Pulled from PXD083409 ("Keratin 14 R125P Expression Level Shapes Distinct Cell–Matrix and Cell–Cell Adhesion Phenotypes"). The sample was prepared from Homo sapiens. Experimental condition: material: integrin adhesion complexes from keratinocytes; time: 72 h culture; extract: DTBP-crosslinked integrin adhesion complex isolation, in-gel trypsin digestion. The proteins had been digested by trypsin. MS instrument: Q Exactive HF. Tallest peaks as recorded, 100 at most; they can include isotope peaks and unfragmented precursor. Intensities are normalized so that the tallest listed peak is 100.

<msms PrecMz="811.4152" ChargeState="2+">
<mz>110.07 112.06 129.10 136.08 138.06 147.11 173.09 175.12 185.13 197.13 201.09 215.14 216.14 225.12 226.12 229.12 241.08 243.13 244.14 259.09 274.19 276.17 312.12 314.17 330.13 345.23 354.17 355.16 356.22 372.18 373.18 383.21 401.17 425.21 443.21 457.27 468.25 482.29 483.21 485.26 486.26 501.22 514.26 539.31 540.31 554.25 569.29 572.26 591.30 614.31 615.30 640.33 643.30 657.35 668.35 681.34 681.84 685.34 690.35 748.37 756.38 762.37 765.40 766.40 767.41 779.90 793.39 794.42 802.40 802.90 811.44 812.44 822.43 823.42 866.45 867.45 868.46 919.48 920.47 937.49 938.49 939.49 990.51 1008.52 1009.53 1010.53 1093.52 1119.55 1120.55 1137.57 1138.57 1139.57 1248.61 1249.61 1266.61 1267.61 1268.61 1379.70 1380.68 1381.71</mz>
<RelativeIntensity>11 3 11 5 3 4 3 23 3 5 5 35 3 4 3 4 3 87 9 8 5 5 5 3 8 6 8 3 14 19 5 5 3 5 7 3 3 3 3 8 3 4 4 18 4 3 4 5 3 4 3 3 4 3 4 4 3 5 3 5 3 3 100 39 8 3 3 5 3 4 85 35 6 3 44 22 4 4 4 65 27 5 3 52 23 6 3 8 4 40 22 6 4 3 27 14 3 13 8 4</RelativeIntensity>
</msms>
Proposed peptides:
1. LELEEAATPEGHAVR: firm
Formula: C69H112N20O25; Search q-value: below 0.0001; From protein: Laminin subunit alpha-5 (LAMA5, O15230); Residues: 876-890; Observed mass: 1620.816 Da; Stretches of unproven order: L1-E2
Ions assigned:
ion	m/z
H immonium	110.07
internal-AT	173.09
y1	175.12
internal-EA	201.09
a2	215.14
a2 isotope	216.14
b2-H2O	225.12
internal-EE-H2O	241.08
b2	243.13
b2 isotope	244.14
internal-EE	259.09
y2	274.19
internal-EEA-H2O	312.12
internal-EEA	330.13
y3	345.23
internal-ELE-H2O	354.17
b3	356.22
internal-ELE	372.18
internal-ELE isotope	373.18
y7 2+	383.21
internal-LEEA	443.21
a4	457.27
y4	482.29
b4	485.26
b4 isotope	486.26
y5	539.31
y5 isotope	540.31
y11 2+	569.29
b5	614.31
a6	657.35
y6	668.35
y13-H2O 2+	681.34
y13-H2O 2+ isotope	681.84
b6	685.34
y13 2+	690.35
y7-NH3	748.37
b7	756.38
y7	765.40
y7 isotope	766.40
y7 2nd isotope	767.41
precursor-H2O 2+	802.40
precursor-NH3 2+	802.90
y8	866.45
y8 isotope	867.45
y8 2nd isotope	868.46
y9-H2O	919.48
y9	937.49
y9 isotope	938.49
y9 2nd isotope	939.49
y10-H2O	990.51
y10	1008.52
y10 isotope	1009.53
y10 2nd isotope	1010.53
y11	1137.57
y11 isotope	1138.57
y11 2nd isotope	1139.57
y12	1266.61
y12 isotope	1267.61
y12 2nd isotope	1268.61
y13	1379.70